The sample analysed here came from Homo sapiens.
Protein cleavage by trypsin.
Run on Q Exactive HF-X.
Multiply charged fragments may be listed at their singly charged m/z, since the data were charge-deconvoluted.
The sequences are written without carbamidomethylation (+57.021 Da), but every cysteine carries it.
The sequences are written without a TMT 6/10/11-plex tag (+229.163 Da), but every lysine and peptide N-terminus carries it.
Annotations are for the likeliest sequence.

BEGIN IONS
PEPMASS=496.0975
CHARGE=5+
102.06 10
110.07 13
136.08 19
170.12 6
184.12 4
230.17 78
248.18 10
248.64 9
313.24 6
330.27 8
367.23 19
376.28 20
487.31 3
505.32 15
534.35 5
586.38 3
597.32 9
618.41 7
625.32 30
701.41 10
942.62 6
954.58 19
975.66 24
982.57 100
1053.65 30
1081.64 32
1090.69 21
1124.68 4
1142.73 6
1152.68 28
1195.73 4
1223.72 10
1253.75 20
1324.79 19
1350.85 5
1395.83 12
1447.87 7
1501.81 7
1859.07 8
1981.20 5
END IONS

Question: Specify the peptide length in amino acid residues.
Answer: The peptide is 13 residues long.

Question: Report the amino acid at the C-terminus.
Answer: K, that is, lysine.

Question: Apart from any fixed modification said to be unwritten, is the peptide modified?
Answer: Negative.

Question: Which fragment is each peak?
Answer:
y(1)	376.28
y(2)	505.32
y(3)	618.41
y(4)	975.66
y(5)	1090.69
y(6)	1253.75
y(7)	1324.79
y(8)	1395.83
y(11)	1981.20
b(1)	367.23
b(1)^2	184.12
b(2)^2	248.64
b(3)	625.32
b(4)	982.57
b(5)	1081.64
b(6)	1152.68
b(7)	1223.72
b(9)	1501.81
b(10)	1859.07
y(2)-18	487.31
a(3)	597.32
a(4)	954.58
a(5)	1053.65
a(6)	1124.68
a(7)	1195.73
int. EKV	586.38
Imm-E	102.06
Imm-H	110.07
Imm-Y	136.08
cleaved tag	230.17

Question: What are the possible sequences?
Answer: HEEKVAAYDKLEK
Certainty: secure